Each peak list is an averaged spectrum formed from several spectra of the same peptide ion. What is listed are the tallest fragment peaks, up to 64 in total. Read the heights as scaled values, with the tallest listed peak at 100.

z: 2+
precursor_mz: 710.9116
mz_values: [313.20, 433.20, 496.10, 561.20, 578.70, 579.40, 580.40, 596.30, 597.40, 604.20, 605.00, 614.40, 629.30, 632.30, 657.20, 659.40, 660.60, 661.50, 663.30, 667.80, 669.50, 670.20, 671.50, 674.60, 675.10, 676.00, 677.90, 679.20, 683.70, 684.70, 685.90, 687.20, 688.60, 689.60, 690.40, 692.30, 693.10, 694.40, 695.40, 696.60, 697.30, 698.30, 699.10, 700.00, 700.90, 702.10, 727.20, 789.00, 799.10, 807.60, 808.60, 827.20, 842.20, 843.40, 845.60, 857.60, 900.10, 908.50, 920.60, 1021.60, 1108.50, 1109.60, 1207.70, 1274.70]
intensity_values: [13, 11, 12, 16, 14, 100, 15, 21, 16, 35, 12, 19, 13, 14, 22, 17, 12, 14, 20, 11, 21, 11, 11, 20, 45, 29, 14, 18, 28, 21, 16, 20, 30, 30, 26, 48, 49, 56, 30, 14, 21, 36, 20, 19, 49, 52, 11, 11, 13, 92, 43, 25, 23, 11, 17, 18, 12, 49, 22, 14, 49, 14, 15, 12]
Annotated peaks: y5 (579.40), y6 +D (694.40), y7 +I (807.60), y8 +L (920.60), y9 +T (1021.60), y10 +S (1108.50), y11 +V (1207.70), y11^2 (604.20), b3 +NVV (313.20), b6 +STL (614.40), b12 (1274.70), b6-H2O (596.30), p-H2O^2 (702.10), y5 M+1 (580.40), y6 M+1 (695.40), y7 M+1 (808.60), y10 M+1 (1109.60)
ID: NVVSTLIDPVVHK (prob. 99%)
Modified residues: none; Chemical formula: C64H109N17O19; Monoisotopic mass: 1419.8086 Da; Protein: DNA replication licensing factor mcm3 (mcm3, P30666)

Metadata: The specimen is from Schizosaccharomyces pombe. Fragmentation technique: CID. The fragment scans are low resolution (about ±0.5 m/z).